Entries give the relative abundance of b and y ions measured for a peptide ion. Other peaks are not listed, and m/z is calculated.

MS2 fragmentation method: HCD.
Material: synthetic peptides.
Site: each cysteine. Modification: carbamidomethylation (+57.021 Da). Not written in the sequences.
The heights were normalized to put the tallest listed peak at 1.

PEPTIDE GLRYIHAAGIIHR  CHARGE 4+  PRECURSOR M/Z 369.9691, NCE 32
156.593: 0.14 y2 2+
171.113: 0.02 b2
175.119: 0.52 y1
213.135: 0.07 y3 2+
269.677: 0.02 y4 2+
292.172: 0.03 y8 3+
298.187: 0.07 y5 2+
312.178: 1.00 y2
327.214: 0.21 b3
333.706: 0.06 y6 2+
369.224: 0.02 y7 2+
370.714: 0.94 b6 2+
406.232: 0.52 b7 2+
425.262: 0.49 y3
437.754: 0.03 y8 2+
441.751: 0.29 b8 2+
470.262: 0.55 b9 2+
490.277: 0.18 b4
538.346: 0.05 y4
595.367: 0.24 y5
603.361: 0.29 b5
666.405: 0.14 y6
737.442: 0.09 y7
740.420: 0.10 b6
811.457: 0.02 b7
939.516: 0.10 b9

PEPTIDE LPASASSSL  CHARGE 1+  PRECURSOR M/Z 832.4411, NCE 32
211.144: 0.61 b2
219.134: 0.15 y2
282.181: 0.56 b3
306.166: 0.07 y3
369.213: 0.73 b4
393.198: 0.10 y4
440.250: 0.63 b5
527.282: 0.44 b6
551.267: 0.17 y6
614.314: 0.20 b7
701.346: 0.35 b8
719.357: 1.00 y8

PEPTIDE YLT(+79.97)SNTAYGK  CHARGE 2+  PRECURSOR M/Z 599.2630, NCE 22
147.113: 0.04 y1
204.134: 0.31 y2
277.155: 0.63 b2
367.198: 0.18 y3
438.235: 0.05 y4
458.169: 0.16 b3
517.731: 0.14 y9 2+
539.282: 0.09 y5
653.325: 0.16 y6
740.357: 0.30 y7
921.371: 1.00 y8
1034.455: 0.10 y9